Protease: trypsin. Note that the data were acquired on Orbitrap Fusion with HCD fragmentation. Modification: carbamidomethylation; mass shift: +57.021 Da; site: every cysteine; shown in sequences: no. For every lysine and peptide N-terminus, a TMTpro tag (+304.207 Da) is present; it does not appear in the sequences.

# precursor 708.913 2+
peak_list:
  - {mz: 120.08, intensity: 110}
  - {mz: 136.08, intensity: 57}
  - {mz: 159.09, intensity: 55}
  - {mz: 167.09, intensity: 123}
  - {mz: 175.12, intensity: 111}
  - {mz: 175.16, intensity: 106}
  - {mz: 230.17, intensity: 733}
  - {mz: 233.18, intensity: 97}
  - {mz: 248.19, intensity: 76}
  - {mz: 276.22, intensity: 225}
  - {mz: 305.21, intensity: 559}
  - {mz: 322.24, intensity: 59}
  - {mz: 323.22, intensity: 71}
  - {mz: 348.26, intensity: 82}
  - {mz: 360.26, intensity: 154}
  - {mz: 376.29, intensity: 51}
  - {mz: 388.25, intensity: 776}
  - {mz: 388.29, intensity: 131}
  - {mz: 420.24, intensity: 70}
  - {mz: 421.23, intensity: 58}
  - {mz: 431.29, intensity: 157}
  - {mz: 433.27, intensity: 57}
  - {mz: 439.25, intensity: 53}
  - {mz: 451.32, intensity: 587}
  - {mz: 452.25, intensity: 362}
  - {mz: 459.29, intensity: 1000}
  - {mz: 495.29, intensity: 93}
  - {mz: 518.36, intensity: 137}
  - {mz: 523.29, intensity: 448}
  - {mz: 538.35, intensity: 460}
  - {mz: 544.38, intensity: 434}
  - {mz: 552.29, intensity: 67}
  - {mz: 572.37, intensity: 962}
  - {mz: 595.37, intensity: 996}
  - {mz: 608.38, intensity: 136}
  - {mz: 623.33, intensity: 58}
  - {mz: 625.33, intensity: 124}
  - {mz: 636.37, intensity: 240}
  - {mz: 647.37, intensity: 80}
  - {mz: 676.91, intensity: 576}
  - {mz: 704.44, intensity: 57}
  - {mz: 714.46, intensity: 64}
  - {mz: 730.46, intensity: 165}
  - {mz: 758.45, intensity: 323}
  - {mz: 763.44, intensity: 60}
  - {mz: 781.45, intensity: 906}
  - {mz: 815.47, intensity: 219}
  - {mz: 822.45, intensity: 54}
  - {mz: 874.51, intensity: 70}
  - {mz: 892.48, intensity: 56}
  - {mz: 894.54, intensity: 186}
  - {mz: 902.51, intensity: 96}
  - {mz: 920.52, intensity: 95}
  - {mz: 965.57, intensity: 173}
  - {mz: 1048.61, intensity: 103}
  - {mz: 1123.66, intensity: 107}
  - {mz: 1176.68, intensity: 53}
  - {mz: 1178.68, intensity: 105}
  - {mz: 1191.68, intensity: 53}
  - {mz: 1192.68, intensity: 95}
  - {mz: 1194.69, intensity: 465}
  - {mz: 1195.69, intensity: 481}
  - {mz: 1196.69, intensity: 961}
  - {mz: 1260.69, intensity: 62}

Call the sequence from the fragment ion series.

Precursor at m/z 708.913 and 2+, hence neutral mass 1415.811 Da.

y series | from C-terminus | start H2O + H+ (19.018):
y1 451.32: +432.30 = K(+304.21)
y2 538.35: +87.03 = S
y3 595.37: +57.02 = G
y4 781.45: +186.08 = W
y5 894.54: +113.09 = L/I
y6 965.57: +71.03 = A
Step from the last y ion to MH+: 451.25 = M(+15.99) with the terminal +304.21

The b series goes from the N-terminus, and its starting value is a proton (1.007):
b1 452.25: +451.24 = M(+15.99) with the terminal +304.21
b2 523.29: +71.04 = A
b3 636.37: +113.08 = L/I
b4 822.45: +186.08 = W
End of the b ladder to MH+ - H2O: 576.36 = a stretch that the mass alone does not identify

Record: peptide M(ox)AIWGSK, matched; mass 1415.809 Da, calculated. These steps cannot tell L from I.

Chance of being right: 99%
Explained peaks: 159.09 [imm. W], 305.21 [tag ion], 451.32 [y1], 452.25 [b1], 459.29 [b2-CH4SO], 495.29 [a2], 523.29 [b2], 538.35 [y2], 572.37 [b3-CH4SO], 595.37 [y3], 608.38 [a3], 636.37 [b3], 676.91 [precursor-CH4SO 2+], 758.45 [b4-CH4SO], 763.44 [y4-H2O], 781.45 [y4], 815.47 [b5-CH4SO], 822.45 [b4], 894.54 [y5], 902.51 [b6-CH4SO], 965.57 [y6]